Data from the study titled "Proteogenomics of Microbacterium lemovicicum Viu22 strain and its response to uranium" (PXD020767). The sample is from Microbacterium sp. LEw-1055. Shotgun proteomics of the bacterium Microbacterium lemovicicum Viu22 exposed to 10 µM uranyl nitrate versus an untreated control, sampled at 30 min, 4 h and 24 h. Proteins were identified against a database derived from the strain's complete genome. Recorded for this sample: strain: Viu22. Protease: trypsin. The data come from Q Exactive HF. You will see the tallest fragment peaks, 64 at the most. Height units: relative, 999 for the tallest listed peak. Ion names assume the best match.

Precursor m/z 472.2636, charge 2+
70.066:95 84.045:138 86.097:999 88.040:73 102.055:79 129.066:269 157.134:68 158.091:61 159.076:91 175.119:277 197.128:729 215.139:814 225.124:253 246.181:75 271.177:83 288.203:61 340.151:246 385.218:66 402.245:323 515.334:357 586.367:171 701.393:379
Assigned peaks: 175.119 [y1]; 288.203 [y2]; 402.245 [y3]; 515.334 [y4]; 586.367 [y5]; 701.393 [y6]; 158.091 [y1-NH3]; 271.177 [y2-NH3]; 385.218 [y3-NH3]; 225.124 [b2-H2O]; 340.151 [b3-H2O]; 102.055 [a1]; 215.139 [a2]; 84.045 [E-H2O immonium]; 86.097 [L/I immonium]; 88.040 [D immonium]
Assignment: EIDAINLR, almost certain, 99%
Theoretical neutral mass: 942.5134 Da | Bond coverage: 6 of 7 | Precursor neutral mass: 942.513 Da | Residues whose order the peaks leave open: E1-I2